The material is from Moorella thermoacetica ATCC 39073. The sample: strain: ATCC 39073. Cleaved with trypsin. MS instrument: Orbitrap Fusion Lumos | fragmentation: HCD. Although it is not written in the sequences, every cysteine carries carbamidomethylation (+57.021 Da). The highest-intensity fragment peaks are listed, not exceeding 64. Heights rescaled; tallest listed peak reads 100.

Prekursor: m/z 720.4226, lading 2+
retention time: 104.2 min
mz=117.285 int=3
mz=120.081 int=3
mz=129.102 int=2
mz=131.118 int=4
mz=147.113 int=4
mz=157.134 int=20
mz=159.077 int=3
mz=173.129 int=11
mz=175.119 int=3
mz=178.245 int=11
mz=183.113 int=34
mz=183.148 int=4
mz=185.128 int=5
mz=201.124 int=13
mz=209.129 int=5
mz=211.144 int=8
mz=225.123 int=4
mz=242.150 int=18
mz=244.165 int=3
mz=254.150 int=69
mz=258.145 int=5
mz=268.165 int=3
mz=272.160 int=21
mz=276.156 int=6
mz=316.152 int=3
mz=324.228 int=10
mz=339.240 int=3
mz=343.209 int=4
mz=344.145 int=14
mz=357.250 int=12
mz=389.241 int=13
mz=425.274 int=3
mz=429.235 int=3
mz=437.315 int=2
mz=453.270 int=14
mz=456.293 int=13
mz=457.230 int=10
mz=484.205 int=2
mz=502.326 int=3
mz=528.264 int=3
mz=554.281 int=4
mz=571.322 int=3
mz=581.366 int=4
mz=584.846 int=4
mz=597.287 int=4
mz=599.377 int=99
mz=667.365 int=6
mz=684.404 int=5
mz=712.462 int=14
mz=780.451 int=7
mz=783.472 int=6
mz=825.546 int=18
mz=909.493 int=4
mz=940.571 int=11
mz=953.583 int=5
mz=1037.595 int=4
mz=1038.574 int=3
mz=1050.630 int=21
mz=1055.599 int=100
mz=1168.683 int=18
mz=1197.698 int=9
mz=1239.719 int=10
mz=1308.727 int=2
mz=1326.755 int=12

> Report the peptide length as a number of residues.
13 residues long.

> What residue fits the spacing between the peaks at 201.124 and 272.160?
The step is 71.036; alanine (A) has residue mass 71.037 and matches it.

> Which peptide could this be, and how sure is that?
ISAIN[Deamidated]DLLPLLEK (0.99)

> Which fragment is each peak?
147.113 is y1, 276.156 is y2, 389.241 is y3, 502.326 is y4, 599.377 is y5, 712.462 is y6, 825.546 is y7, 940.571 is y8, 1055.599 is y9, 1168.683 is y10, 584.846 is y10^2, 1239.719 is y11, 1326.755 is y12, 201.124 is b2, 272.160 is b3, 129.102 is y1-18, 258.145 is y2-18, 581.366 is y5-18, 1037.595 is y9-18, 1038.574 is y9-17, 183.113 is b2-18, 254.150 is b3-18, 597.287 is b6-18, 173.129 is a2, 244.165 is a3, 157.134 is int. AI-28, 159.077 is int. SA, 183.148 is int. LP-28, 185.128 is int. AI, 211.144 is int. LP, 324.228 is int. LLP, 344.145 is int. IN[Deamidated]D, 437.315 is int. LLPL, 453.270 is int. PLLE, 457.230 is int. IN[Deamidated]DL

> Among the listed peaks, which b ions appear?
b2 and b3.